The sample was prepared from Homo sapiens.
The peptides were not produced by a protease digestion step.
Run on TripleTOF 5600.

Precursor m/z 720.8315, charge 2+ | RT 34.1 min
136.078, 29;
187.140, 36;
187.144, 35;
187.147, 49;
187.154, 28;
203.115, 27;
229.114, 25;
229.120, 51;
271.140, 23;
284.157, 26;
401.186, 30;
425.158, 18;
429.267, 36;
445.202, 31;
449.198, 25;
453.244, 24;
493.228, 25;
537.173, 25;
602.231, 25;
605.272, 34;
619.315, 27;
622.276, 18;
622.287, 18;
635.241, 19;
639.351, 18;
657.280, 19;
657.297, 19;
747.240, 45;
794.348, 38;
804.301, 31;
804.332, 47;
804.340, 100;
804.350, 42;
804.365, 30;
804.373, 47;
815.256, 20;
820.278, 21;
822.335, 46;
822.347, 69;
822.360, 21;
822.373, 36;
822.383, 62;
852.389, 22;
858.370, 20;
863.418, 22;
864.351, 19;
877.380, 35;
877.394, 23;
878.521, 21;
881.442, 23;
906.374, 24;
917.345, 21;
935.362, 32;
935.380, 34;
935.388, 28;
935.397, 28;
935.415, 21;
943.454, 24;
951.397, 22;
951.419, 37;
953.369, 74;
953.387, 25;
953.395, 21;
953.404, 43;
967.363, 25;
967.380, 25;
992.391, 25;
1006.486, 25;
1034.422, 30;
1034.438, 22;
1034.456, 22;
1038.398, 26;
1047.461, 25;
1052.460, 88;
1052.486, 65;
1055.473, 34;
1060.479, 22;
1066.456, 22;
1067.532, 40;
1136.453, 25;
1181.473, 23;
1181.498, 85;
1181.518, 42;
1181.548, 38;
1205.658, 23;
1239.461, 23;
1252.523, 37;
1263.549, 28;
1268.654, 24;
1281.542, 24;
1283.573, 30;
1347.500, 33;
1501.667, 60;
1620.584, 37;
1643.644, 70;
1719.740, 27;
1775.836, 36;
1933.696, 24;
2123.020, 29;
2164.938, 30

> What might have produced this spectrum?
TIYDEEAMVEAVA
Match probability: 99%

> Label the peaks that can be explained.
804.34 [b7-H2O+], 1052.46 [b9+], 1181.50 [b10+], 822.35 [b7+], 1252.52 [b11+], 187.14 [a2+], 935.38 [b8-H2O+], 136.08 [immonium Y], 619.32 [y6+], 493.23 [b4+], 1034.46 [b9-H2O+], 953.40 [b8+], 622.28 [b5+]

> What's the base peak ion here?
m/z 804.340 is assigned as b7-H2O+, that is, the first 7 residues (TIYDEEA), charge 1+ after loss of water.

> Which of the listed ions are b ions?
b4, b5, b7, b8, b9, b10 and b11.

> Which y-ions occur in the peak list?
y6.

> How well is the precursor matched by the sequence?
The mass error is -0.4 ppm, as the calculated m/z is 720.8318.